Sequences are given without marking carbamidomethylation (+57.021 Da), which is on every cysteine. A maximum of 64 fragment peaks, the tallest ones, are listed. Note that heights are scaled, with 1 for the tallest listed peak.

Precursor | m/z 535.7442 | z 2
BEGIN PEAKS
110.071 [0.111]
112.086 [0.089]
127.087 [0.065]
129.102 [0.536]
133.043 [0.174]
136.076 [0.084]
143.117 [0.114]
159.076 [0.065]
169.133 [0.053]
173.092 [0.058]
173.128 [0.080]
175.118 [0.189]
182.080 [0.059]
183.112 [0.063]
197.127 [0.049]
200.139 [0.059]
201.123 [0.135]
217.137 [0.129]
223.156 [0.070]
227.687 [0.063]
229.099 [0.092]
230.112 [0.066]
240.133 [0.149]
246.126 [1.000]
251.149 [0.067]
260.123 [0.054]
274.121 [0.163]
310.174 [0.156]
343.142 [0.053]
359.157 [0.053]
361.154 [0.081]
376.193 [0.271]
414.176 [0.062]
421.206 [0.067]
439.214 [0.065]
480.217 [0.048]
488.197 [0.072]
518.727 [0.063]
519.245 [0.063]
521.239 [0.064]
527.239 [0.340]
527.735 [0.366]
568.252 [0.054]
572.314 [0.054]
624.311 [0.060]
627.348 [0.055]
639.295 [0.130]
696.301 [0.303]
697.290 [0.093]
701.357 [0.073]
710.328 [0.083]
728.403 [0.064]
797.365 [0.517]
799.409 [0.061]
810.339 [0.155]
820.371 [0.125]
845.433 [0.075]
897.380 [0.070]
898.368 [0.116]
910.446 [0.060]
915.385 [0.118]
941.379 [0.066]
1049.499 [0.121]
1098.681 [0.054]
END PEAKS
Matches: {"CLSAAEEKY": "99%"}
Chemical formula: C45H71N11O17S; Monoisotopic mass: 1069.4750 Da; Backbone bonds with an ion: 8 of 8; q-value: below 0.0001; Observed mass: 1069.474 Da; Termini: one end was not made by the enzyme; Residues the ladder does not order: none
Labelled peaks: 133.043 (a1); 136.076 (imm(Y)); 182.080 (y1); 230.112 (internal SAA); 246.126 (a2); 274.121 (b2); 310.174 (y2); 343.142 (b3-H2O); 359.157 (internal SAAE); 361.154 (b3); 414.176 (b4-H2O); 421.206 (y3-H2O); 439.214 (y3); 527.239 (prec-NH3 2+); 527.735 (prec-NH3 2+ M+1); 568.252 (y4); 639.295 (y5); 710.328 (y6); 797.365 (y7); 910.446 (y8)

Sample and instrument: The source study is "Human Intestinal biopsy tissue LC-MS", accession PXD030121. Source species: Homo sapiens. Sample conditions: material: colon biopsy tissue; clinical group: severe ulcerative colitis; treatment: none (no infliximab history). Proteolysis: trypsin. Instrument: Orbitrap Exploris 480, HCD.